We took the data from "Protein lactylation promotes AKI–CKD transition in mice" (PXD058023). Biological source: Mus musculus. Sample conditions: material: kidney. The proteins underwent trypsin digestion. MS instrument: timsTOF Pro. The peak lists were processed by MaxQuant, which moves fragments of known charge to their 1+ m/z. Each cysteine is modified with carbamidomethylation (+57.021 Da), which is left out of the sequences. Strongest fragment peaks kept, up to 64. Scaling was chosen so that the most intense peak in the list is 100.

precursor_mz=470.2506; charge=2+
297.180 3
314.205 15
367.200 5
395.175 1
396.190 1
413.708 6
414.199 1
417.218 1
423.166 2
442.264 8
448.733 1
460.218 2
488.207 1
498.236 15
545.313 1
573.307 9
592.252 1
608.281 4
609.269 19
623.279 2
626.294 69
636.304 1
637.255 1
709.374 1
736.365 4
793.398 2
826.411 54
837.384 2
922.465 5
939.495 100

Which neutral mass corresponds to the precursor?
Neutral mass: 938.487 Da; formula: (m/z − 1.00728) × 2.

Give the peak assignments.
y3+ = 367.200; y4+ = 498.236; y5+ = 626.294; y6+ = 826.411; y6++ = 413.708; b2+ = 314.205; b3+ = 442.264; b4+ = 573.307; b5+ = 736.365; b6+ = 793.398; y5-NH3+ = 609.269; b2-NH3+ = 297.180; a4+ = 545.313; prec+ = 939.495; int(QMY) = 423.166; int(K[Lactyl]QM) = 460.218; int(K[Lactyl]QMY) = 623.279

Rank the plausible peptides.
LK[Lactyl]QMYGK - 0.90